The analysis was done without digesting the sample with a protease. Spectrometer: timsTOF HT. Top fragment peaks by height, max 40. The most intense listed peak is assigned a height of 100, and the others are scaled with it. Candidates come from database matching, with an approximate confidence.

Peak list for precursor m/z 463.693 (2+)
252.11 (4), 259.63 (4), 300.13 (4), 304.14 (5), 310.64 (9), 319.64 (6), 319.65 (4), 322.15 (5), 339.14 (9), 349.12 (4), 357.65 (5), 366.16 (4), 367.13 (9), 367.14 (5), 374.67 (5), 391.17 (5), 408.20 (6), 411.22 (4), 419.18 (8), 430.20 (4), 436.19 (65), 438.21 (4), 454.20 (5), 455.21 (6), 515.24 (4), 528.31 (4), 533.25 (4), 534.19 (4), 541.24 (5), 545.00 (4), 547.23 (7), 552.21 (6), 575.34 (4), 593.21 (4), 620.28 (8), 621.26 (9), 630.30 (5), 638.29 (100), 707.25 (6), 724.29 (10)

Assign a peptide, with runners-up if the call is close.
* CGQPSHNPS (99%)

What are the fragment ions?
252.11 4 n/a
259.63 4 n/a
300.13 4 n/a
304.14 5 int. PSH-H2O
310.64 9 y6-H2O^2
319.64 6 y6^2
319.65 4 n/a
322.15 5 int. PSH
339.14 9 int. SHN
349.12 4 n/a
357.65 5 n/a
366.16 4 n/a
367.13 9 n/a
367.14 5 n/a
374.67 5 y7-H2O^2
391.17 5 n/a
408.20 6 n/a
411.22 4 n/a
419.18 8 n/a
430.20 4 n/a
436.19 65 y4-H2O
438.21 4 n/a
454.20 5 n/a
455.21 6 n/a
515.24 4 n/a
528.31 4 n/a
533.25 4 int. PSHNP
534.19 4 n/a
541.24 5 y5
545.00 4 n/a
547.23 7 n/a
552.21 6 n/a
575.34 4 n/a
593.21 4 b6-NH3
620.28 8 y6-H2O
621.26 9 y6-NH3
630.30 5 n/a
638.29 100 y6
707.25 6 b7-NH3
724.29 10 b7